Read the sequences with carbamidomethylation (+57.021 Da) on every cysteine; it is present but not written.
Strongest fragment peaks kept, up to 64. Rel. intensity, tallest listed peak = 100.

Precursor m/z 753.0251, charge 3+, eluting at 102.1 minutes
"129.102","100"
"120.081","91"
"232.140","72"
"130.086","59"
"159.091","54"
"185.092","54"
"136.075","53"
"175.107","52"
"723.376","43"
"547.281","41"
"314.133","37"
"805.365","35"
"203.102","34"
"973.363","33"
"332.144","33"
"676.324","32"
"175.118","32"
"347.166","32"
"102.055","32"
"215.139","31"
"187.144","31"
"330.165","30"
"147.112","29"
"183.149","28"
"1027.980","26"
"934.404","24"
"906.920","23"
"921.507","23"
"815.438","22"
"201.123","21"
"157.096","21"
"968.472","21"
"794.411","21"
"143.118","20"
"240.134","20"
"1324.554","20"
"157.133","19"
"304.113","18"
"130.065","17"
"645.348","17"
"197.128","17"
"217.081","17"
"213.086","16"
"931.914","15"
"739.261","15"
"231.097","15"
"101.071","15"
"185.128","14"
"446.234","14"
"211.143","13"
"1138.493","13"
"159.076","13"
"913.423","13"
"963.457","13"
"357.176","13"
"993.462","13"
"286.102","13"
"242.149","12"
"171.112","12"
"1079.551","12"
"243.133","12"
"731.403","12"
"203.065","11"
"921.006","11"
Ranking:
* TTEINFKVGEGFEEETVDGR (0.99)
Matched intensity: 44%
Bonds covered: 13 of 19
From protein: Cellular retinoic acid-binding protein 1 (CRABP1, P29762)
Protein positions: 61-80
Protein's organism: Homo sapiens
Stretches of unproven order: N5-V8, G9-E10, G11-F12
Fragment assignments: 102.055 (imm(E)) | 120.081 (imm(F)) | 175.107 (a2) | 175.118 (y1) | 185.092 (b2-H2O) | 203.102 (b2) | 232.140 (y2) | 314.133 (b3-H2O) | 330.165 (ETV internal) | 332.144 (b3) | 347.166 (y3) | 357.176 (EIN internal) | 446.234 (y4) | 547.281 (y5) | 676.324 (y6) | 805.365 (y7) | 906.920 (y16++) | 934.404 (y8) | 963.457 (y17++) | 1027.980 (y18++) | 1138.493 (y10) | 1324.554 (y12)

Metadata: Source organism: Homo sapiens. Recorded for this sample: method: strong cation exchange fractionation; extract: strong cation exchange peptide fraction; fraction: SCX fraction 5. The sample was digested using trypsin. The data were collected using HCD fragmentation.